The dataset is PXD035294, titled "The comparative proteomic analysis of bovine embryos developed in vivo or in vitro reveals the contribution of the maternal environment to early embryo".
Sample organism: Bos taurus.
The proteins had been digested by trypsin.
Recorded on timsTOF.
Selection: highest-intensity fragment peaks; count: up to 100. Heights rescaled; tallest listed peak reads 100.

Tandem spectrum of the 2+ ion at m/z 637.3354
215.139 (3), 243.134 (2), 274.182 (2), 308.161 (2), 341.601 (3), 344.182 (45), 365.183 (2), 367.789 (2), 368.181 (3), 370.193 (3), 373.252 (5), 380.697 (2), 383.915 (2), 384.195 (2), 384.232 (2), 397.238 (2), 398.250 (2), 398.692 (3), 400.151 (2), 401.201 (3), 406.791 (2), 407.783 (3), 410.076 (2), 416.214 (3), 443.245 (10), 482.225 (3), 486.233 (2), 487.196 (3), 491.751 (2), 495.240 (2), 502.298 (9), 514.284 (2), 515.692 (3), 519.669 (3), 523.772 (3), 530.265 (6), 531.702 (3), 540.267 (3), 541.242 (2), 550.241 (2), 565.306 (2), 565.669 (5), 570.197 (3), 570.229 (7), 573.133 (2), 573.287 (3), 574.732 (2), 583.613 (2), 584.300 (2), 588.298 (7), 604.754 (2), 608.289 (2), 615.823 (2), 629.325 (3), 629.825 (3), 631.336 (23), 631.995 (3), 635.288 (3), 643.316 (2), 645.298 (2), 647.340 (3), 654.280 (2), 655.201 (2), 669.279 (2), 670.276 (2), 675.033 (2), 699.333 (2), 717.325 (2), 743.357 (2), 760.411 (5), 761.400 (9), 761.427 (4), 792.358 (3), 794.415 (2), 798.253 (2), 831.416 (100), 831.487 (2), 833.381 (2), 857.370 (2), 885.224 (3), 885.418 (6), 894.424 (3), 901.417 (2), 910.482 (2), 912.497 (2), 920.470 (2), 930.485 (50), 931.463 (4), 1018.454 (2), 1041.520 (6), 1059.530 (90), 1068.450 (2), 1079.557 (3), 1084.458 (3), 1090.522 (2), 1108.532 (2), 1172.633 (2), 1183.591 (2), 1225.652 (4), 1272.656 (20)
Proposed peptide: TIEVAEEEVVR - 0.99
Modified residues: none; Chemical formula: C54H92N14O21; Calculated mass: 1272.6561 Da; Error: +0.1 ppm; Intensity explained: 61%; Bonds covered: 8 of 10; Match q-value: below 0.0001; Protein's organism: Bos taurus; Observed mass: 1272.656 Da
Peak annotations: {"373.252": "y3", "502.298": "y4", "631.336": "y5", "380.697": "y6 2+", "831.416": "y7", "416.214": "y7 2+", "930.485": "y8", "1059.530": "y9", "530.265": "y9 2+", "1172.633": "y10", "215.139": "b2", "344.182": "b3", "443.245": "b4", "514.284": "b5", "901.417": "b8", "743.357": "y6-NH3", "1041.520": "y9-H2O", "243.134": "int. IE"}